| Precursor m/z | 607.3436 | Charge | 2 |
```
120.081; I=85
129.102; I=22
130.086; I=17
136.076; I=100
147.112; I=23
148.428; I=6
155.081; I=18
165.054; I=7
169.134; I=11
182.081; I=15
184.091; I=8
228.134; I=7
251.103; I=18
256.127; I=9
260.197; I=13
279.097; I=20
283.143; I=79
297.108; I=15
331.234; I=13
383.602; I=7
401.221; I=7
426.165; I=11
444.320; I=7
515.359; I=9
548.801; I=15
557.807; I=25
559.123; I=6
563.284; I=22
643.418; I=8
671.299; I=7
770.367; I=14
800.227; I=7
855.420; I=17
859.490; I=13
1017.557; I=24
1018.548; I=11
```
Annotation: [(129.102, "y1-H2O"), (130.086, "y1-NH3"), (147.112, "y1"), (169.134, "a2"), (256.127, "internal PGT"), (260.197, "y2"), (331.234, "y3"), (444.320, "y4"), (515.359, "y5"), (548.801, "y11-H2O++"), (557.807, "y11++"), (643.418, "y6"), (770.367, "b8"), (859.490, "y8"), (1017.557, "y10")]
Candidates:
1) VPGTSEQAIAIK [99%]
Modified residues: none
Molecular formula: C53H92N14O18
Calculated mass: 1212.6714 Da
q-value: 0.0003
From protein: Probable beta-glucosidase btgE (btgE, Q4WC60)
Measured neutral mass: 1212.673 Da
Specificity: one end was not made by the enzyme
Residues the ladder does not order: G3-T4, S5-E6

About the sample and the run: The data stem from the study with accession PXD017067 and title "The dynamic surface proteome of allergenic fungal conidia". Sample conditions: strain: CEA10; material: resting conidia. Proteolysis: trypsin. Instrument of acquisition: Q Exactive.